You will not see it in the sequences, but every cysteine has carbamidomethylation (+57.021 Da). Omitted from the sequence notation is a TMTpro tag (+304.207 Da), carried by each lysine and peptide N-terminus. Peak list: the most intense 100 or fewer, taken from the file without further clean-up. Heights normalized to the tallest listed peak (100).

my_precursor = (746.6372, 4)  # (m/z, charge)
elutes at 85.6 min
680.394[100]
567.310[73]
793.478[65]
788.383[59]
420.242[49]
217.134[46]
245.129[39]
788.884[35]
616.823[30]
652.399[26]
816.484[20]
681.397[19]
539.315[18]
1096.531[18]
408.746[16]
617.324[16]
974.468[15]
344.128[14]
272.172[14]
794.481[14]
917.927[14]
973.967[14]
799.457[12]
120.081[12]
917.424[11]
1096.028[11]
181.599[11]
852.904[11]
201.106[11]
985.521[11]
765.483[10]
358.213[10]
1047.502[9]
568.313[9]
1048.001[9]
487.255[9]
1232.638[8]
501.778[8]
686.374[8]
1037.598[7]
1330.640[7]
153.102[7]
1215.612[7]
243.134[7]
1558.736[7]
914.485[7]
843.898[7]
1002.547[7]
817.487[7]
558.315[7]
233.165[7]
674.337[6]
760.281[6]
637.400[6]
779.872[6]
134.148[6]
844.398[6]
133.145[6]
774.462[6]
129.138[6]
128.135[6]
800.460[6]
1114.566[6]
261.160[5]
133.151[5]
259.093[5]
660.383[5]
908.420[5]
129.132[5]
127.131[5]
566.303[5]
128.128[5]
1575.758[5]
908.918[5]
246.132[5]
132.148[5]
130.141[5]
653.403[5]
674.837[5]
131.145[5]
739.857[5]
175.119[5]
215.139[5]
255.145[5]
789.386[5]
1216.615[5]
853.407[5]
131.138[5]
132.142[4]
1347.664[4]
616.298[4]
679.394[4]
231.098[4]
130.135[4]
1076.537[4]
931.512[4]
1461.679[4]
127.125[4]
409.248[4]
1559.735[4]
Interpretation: DFLLPFLEEPMDTEADLQFRPR, very high, 99%
Mods: only the fixed ones
Monoisotopic mass: 2982.5122 Da
Matched intensity: 95%
Cleavages seen: 18 of 21
Source protein: 26S proteasome non-ATPase regulatory subunit 3 (Psmd3, P14685)
Protein positions: 125-146
Precursor neutral mass: 2982.520 Da
Labelled peaks: 120.081 -> Imm-F, 127.125 -> tag reporter, 127.131 -> tag reporter, 128.128 -> tag reporter, 128.135 -> tag reporter, 129.132 -> tag reporter, 129.138 -> tag reporter, 130.135 -> tag reporter, 130.141 -> tag reporter, 131.138 -> tag reporter, 131.145 -> tag reporter, 132.142 -> tag reporter, 132.148 -> tag reporter, 133.145 -> tag reporter, 133.151 -> tag reporter, 134.148 -> tag reporter, 175.119 -> y1, 215.139 -> int(LE-CO), 217.134 -> int(PF-CO), 231.098 -> int(TE), 233.165 -> int(FL-CO), 243.134 -> int(LE), 245.129 -> int(PF), 246.132 -> int(PF) iso1, 255.145 -> y2-NH3, 259.093 -> int(EE), 261.160 -> int(FL), 272.172 -> y2, 344.128 -> int(PMD), 358.213 -> int(LPF), 408.746 -> y6²⁺, 409.248 -> y6²⁺ iso1, 420.242 -> b1, 487.255 -> int(PFLE), 501.778 -> y8²⁺, 539.315 -> a2, 558.315 -> y4-NH3, 566.303 -> y9²⁺, 567.310 -> b2, 568.313 -> b2 iso1, 616.298 -> int(PFLEE), 616.823 -> y10²⁺, 617.324 -> y10²⁺ iso1, 652.399 -> a3, 653.403 -> a3 iso1, 674.337 -> y11²⁺, 674.837 -> y11²⁺ iso1, 680.394 -> b3, 681.397 -> b3 iso1, 686.374 -> y5-NH3, 739.857 -> y12²⁺, 765.483 -> a4, 779.872 -> y13-NH3²⁺, 788.383 -> y13²⁺, 788.884 -> y13²⁺ iso1, 789.386 -> y13²⁺ iso2, 793.478 -> b4, 794.481 -> b4 iso1, 799.457 -> y6-NH3, 800.460 -> y6-NH3 iso1, 816.484 -> y6, 817.487 -> y6 iso1, 843.898 -> y14-H2O²⁺, 844.398 -> y14-H2O²⁺ iso1, 852.904 -> y14²⁺, 853.407 -> y14²⁺ iso1, 908.420 -> y15-H2O²⁺, 908.918 -> y15-H2O²⁺ iso1, 914.485 -> y7-NH3, 917.424 -> y15²⁺, 917.927 -> y15²⁺ iso1, 931.512 -> y7, 973.967 -> y16²⁺, 974.468 -> y16²⁺ iso1, 985.521 -> y8-NH3, 1002.547 -> y8, 1037.598 -> b6, 1047.502 -> y17²⁺, 1048.001 -> y17²⁺ iso1, 1096.028 -> y18²⁺, 1096.531 -> y18²⁺ iso1, 1114.566 -> y9-NH3, 1215.612 -> y10-NH3, 1216.615 -> y10-NH3 iso1, 1232.638 -> y10, 1330.640 -> y11-NH3, 1347.664 -> y11, 1461.679 -> y12-NH3, 1558.736 -> y13-NH3, 1559.735 -> y13-NH3 iso1, 1575.758 -> y13

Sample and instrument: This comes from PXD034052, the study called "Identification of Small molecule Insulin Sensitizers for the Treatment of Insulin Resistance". Species of origin: Mus musculus. Recorded for this sample: multiplex: pooled TMTpro-16plex channels of mixed experimental conditions. Protein cleavage by trypsin. Instrument: Orbitrap Eclipse (fragmentation by HCD).